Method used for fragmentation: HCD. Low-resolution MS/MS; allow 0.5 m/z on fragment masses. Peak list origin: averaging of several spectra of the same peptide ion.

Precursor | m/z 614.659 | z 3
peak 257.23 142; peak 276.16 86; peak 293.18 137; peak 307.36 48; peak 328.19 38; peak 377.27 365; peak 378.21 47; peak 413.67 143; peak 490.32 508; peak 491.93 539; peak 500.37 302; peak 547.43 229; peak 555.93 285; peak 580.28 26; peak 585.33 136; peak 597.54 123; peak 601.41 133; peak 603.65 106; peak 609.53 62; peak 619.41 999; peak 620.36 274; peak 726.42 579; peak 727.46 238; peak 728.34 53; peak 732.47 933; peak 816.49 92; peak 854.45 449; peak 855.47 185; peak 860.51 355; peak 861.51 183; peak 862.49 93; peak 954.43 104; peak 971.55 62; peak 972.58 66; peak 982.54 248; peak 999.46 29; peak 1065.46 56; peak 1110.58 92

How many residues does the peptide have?
Peptide length = 15 residues.

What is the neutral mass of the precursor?
It comes to 1840.955 Da, via (m/z − 1.00728) × 3.

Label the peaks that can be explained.
276.16: y2, 307.36: b5++, 328.19: b8+++, 377.27: y3, 378.21: y3 isotope, 490.32: y4, 491.93: b8++, 555.93: b9++, 585.33: a5, 601.41: y5-H2O, 619.41: y5, 620.36: y5 isotope, 726.42: b6, 727.46: b6 isotope, 732.47: y6, 854.45: b7, 855.47: b7 isotope, 860.51: y7, 861.51: y7 isotope, 971.55: y8-NH3, 982.54: b8, 1110.58: b9

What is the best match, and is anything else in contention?
Q[-17.0265]QHHVLQQQLELTTR 0.99

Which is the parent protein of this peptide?
Uncharacterized protein YfhG (yfhG, P0AD44), residues 179 to 193.

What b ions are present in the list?
b5, b6, b7, b8 and b9.

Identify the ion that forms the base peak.
m/z 619.41 = y5; the last 5 residues (ELTTR), charge 1+.

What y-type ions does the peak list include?
y2, y3, y4, y5, y6 and y7.